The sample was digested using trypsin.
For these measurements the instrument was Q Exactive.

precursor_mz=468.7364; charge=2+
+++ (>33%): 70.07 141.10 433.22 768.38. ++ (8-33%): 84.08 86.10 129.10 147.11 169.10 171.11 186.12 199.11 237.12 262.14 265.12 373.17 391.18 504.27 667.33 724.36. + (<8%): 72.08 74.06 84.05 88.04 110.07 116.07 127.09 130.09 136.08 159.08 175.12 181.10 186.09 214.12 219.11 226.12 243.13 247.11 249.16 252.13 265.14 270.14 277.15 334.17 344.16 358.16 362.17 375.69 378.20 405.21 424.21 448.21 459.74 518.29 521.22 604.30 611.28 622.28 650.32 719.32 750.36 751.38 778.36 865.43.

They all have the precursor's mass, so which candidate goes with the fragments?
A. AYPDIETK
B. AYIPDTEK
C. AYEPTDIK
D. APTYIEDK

APTYIEDK, option D. Matched b and y ion counts: 3 for A, 3 for B, 3 for C and 11 for D.

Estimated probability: 0.99
Explained peaks:
70.07,imm(P)
433.22,y7++
768.38,y6
141.10,a2
262.14,y2
667.33,y5
169.10,b2
504.27,y4
147.11,y1
391.18,y3
199.11,int(PT)
171.11,int(PT-CO)
129.10,y1-H2O
265.12,int(TY)
373.17,y3-H2O
84.08,imm(K-NH3)
237.12,int(TY-CO)
86.10,imm(L/I)
130.09,y1-NH3
84.05,imm(E-H2O)
270.14,b3
136.08,imm(Y)
865.43,y7
362.17,int(PTY)
74.06,imm(T)
378.20,int(TYI)
521.22,int(YIED)
247.11,int(TY-H2O)
249.16,int(YI-CO)
344.16,int(PTY-H2O)
424.21,y7-H2O++
375.69,y6-H2O++
750.36,y6-H2O
181.10,int(PT-H2O)
277.15,int(YI)
252.13,b3-H2O
719.32,int(PTYIED)
358.16,int(IED)
459.74,precursor-H2O++
243.13,int(IE)
604.30,int(PTYIE)
334.17,y5++
88.04,imm(D)